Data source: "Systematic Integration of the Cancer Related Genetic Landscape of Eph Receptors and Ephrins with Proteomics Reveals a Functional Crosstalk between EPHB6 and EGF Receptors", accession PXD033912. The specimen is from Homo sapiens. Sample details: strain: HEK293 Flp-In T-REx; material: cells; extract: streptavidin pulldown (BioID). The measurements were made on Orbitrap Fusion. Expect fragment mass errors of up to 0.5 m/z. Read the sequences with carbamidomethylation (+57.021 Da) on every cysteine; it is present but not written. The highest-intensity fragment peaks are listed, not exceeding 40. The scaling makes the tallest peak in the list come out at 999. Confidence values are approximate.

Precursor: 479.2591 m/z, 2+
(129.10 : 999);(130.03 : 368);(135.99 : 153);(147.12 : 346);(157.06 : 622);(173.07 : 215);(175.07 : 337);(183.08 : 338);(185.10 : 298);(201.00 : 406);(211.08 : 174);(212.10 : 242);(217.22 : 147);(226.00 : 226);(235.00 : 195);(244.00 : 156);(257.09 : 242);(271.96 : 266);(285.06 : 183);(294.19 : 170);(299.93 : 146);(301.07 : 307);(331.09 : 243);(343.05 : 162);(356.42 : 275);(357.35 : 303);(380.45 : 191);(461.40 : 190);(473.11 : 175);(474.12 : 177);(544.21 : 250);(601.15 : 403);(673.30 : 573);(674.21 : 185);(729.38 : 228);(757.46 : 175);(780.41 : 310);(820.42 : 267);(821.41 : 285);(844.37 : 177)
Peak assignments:
147.12,y(1)
244.00,y(2)
473.11,y(4)
544.21,y(5)
673.30,y(6)
285.06,b(2)
129.10,y(1)-18
226.00,y(2)-18
257.09,a(2)
674.21,y(6) M+1
Assignment: QRQ[Deamidated]AQTPK (confidence 55%) or QRQAQ[Deamidated]TPK (confidence 35%) or Q[Deamidated]RQAQTPK (confidence 5%)
Localization is not certain.